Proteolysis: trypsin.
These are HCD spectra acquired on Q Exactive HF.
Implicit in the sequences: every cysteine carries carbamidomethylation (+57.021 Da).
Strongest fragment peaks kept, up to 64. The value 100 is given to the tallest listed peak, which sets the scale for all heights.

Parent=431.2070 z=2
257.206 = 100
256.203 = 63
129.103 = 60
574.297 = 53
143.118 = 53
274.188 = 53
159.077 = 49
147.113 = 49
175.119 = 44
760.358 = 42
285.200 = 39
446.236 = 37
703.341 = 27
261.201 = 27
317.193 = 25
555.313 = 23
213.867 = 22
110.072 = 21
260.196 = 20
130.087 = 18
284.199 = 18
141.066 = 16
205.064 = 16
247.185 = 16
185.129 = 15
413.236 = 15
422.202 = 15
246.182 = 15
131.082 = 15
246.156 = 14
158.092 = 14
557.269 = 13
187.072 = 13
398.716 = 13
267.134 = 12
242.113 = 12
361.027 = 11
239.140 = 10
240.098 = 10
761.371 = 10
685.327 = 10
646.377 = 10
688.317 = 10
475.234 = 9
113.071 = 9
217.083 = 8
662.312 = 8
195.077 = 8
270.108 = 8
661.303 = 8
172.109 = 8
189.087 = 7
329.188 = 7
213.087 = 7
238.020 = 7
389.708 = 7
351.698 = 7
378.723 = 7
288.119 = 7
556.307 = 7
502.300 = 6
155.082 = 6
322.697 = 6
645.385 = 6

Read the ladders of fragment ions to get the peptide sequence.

The neutral mass calculated from the precursor m/z 431.2070 and charge 2+ is 860.399 Da.

Beginning at water plus a proton (19.018), read the y ions from the C-terminus:
y1 175.119: +156.101 = R
y2 246.156: +71.037 = A
y3 317.193: +71.037 = A
y4 446.236: +129.043 = E
y5 574.297: +128.061 = Q
y6 703.341: +129.044 = E
y7 760.358: +57.017 = G
Taking the last y ion from MH+ leaves 101.05 = T

b ladder, starting at 1.007 for a proton, read from the N-terminus:
b2 159.077: +158.070 = a gap that fits A + S, or G + T (order open)
b3 288.119: +129.042 = E

The spectrum is assigned to TGEQEAAR, calculated mass 860.399 Da.

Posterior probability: 0.99
Peak annotations:
175.119	y1+
246.156	y2+
317.193	y3+
446.236	y4+
574.297	y5+
703.341	y6+
760.358	y7+
159.077	b2+
288.119	b3+
158.092	y1-NH3+
557.269	y5-NH3+
685.327	y6-H2O+
141.066	b2-H2O+
270.108	b3-H2O+
131.082	a2+
422.202	p-H2O++